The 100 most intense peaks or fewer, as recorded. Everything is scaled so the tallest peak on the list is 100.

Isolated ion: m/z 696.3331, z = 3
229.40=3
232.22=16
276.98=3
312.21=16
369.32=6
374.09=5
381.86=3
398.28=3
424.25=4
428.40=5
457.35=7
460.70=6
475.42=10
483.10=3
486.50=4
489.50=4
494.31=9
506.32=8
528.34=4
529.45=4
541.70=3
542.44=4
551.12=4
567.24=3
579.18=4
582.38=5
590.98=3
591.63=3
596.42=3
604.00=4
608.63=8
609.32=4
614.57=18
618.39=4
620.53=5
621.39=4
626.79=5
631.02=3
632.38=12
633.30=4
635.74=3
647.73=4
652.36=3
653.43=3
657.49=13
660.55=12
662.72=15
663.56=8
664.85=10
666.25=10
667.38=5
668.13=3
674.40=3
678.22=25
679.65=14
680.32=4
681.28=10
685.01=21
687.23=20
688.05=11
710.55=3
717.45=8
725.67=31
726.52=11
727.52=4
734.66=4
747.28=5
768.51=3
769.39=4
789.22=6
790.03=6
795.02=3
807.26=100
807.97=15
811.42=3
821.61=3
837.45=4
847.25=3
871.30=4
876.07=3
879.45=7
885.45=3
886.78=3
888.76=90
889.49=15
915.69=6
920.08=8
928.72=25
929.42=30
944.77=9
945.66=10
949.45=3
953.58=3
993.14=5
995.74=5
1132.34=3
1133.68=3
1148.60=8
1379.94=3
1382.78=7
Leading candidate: TPIYYAPTIGYTHDFDGR (99%)
Mods: none | Molecular formula: C97H135N23O29 | Precursor error: -1.0 ppm | Bonds covered: 8 of 17 | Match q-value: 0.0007 | Observed mass: 2085.977 Da
Labelled peaks: 232.22 (y2); 312.21 (b3); 457.35 (b4-H2O); 475.42 (b4); 494.31 (y4); 590.98 (y10^2+); 609.32 (y5); 632.38 (y11-H2O^2+); 662.72 (b12-H2O^2+ or y17^3+); 725.67 (y13^2+); 807.26 (y14^2+); 888.76 (y15^2+); 889.49 (b8-H2O); 928.72 (b16^2+); 944.77 (y16^2+)

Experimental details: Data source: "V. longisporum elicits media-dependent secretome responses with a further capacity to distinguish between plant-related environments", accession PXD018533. Sample species: Verticillium longisporum. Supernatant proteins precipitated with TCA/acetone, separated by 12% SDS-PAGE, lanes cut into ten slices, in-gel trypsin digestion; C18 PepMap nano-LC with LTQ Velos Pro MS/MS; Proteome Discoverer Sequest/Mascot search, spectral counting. Proteins were subjected to digestion with trypsin. MS/MS on LTQ Orbitrap Velos, fragmentation by CID. Fragment masses are of low resolution, good to about 0.5 m/z.